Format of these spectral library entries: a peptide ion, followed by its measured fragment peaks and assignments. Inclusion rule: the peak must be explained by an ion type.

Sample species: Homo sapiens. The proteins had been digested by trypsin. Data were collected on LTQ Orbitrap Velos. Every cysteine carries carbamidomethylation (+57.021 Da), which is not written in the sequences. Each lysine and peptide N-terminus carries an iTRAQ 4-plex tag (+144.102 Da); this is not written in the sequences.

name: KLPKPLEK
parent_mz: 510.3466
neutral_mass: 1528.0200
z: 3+
ProductMz|Abund|Annotation
145.11|21|cleaved tag
209.16|3|b1²⁺
265.70|3|b2²⁺
273.21|4|y1-H2O
291.22|63|y1
315.70|4|y4²⁺
402.25|9|y2-H2O
417.31|12|b1
420.26|21|y2
450.33|100|b4²⁺
451.80|4|y5²⁺
483.34|7|internal LPK
500.33|34|y6²⁺
502.40|5|a2
504.34|4|prec-H2O³⁺
530.39|16|b2
533.35|13|y3
555.40|10|b6²⁺
556.87|15|y7²⁺
619.92|13|b7²⁺
630.40|98|y4
902.59|3|y5
999.65|5|y6
1112.73|2|y7
Conf.: very high, 99%

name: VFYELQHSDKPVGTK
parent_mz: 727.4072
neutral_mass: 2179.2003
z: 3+
ProductMz|Abund|Annotation
110.07|19|imm H
120.08|4|imm F
136.08|6|imm Y
145.11|52|cleaved tag
169.13|4|internal PV-CO
197.13|3|internal PV
216.18|23|a1
225.10|3|internal HS
244.18|34|b1
283.14|9|internal FY-CO
291.22|31|y1
293.11|6|internal YE
311.14|6|internal FY
340.13|4|internal HSD
391.25|13|b2
392.26|9|y2
431.27|3|y3-H2O
440.18|10|internal FYE
449.29|46|y3
459.31|88|y6²⁺
469.33|5|internal KPV
475.27|5|internal SDK
516.82|5|y7²⁺
522.28|4|b7-H2O²⁺
526.32|15|a3
531.28|5|b7²⁺
548.35|14|y4
551.33|3|y8-H2O²⁺
553.26|4|internal FYEL
554.31|20|b3
560.34|25|y8²⁺
574.80|3|b8²⁺
612.32|6|internal HSDK
619.86|10|y9-H2O²⁺
627.40|8|y5-H2O
628.87|41|y9²⁺
632.31|4|b9²⁺
645.41|100|y5
655.36|5|a4
683.35|55|b4
683.89|11|y10-H2O²⁺
684.37|24|b4 iso1
685.36|5|b4 iso2
692.90|8|y10²⁺
721.40|17|prec-H2O³⁺
749.44|27|y11²⁺
768.41|17|b10²⁺
796.44|24|b5
804.96|6|y12-H2O²⁺
813.96|16|y12²⁺
895.49|17|y13²⁺
899.60|3|y6-H2O
917.61|31|y6
924.50|14|b6
960.02|4|y14-H2O²⁺
969.03|19|y14²⁺
1119.67|8|y8
1246.59|3|b9-NH3
1256.73|13|y9
1263.62|15|b9
Conf.: very high, 99%